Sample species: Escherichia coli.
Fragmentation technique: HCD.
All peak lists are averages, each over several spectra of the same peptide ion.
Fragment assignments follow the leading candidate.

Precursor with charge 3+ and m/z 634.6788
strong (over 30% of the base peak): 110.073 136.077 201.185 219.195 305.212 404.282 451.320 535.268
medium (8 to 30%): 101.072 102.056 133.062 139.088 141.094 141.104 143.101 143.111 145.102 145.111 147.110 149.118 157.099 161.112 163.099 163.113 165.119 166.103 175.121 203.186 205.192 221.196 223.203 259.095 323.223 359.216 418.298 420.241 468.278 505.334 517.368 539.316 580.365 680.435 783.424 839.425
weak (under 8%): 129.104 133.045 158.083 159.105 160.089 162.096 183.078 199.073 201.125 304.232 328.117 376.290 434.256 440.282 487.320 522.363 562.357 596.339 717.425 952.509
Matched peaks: [(451.320, "y1"), (580.365, "y2"), (717.425, "y3"), (359.216, "y3++"), (404.282, "b1"), (517.368, "b2"), (680.435, "b3"), (562.357, "y2-H2O"), (376.290, "a1"), (102.056, "immonium E"), (110.073, "immonium H"), (136.077, "immonium Y"), (305.212, "whole tag")]
Hits:
#1 [iTRAQ8plex]-VLYFENDHEK[iTRAQ8plex] (very high)
Formula: C73[13C]14H132N20[15N]2O25
Calculated monoisotopic mass: 1901.0144 Da
Matched intensity: 31%
Source protein: 4-alpha-glucanotransferase (malQ, P15977)
Residues: 519-528
Order not shown by the fragments: F4-D7